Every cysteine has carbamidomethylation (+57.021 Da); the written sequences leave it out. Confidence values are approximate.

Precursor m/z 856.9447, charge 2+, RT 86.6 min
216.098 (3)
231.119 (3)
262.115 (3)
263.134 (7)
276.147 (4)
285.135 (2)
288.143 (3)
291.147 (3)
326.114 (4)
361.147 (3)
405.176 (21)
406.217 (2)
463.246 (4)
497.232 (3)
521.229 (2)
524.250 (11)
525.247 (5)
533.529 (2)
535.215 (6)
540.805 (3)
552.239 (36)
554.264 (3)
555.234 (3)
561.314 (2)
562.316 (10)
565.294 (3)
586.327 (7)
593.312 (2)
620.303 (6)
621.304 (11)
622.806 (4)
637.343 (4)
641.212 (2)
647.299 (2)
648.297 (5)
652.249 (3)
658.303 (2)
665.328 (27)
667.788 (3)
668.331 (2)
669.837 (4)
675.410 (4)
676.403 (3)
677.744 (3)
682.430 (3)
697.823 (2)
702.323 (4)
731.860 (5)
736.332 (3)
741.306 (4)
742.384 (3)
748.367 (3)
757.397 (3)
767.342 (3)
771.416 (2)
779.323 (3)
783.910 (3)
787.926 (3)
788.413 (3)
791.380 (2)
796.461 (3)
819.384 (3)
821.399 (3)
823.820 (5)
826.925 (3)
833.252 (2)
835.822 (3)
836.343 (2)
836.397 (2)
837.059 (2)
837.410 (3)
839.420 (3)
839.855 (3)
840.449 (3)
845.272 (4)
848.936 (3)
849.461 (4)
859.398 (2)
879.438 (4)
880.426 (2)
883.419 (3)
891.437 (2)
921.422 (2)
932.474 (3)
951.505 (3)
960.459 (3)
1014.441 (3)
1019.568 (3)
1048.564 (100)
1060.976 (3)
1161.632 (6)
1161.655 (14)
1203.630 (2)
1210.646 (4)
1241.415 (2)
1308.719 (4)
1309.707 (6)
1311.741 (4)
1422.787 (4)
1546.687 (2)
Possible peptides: {"[+26.0157]-TYNFLPEFLVSTQK": "90%"}
Mods: an acetaldehyde adduct on the N-terminus
Calculated monoisotopic mass: 1711.8821 Da
Precursor error: -4.2 ppm
Protein: Leukocyte elastase inhibitor (SERPINB1, P30740)
Residues: 97-110
Identified fragments: y4 (463.25); y5 (562.32); y6 (675.41); y8 (951.51); y9 (1048.56); y10 (1161.66); y11 (1308.72); y12 (1422.79); b3 (405.18); b4 (552.24); b5 (665.33); b7 (891.44); b4-NH3 (535.22); b5-NH3 (648.30); a2 (263.13); a4 (524.25)

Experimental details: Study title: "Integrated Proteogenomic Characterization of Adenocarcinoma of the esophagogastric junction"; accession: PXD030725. Sample origin: Homo sapiens. Sample conditions: material: esophagogastric junction tissue. Digestion: trypsin. The mass spectrometer was autoflex.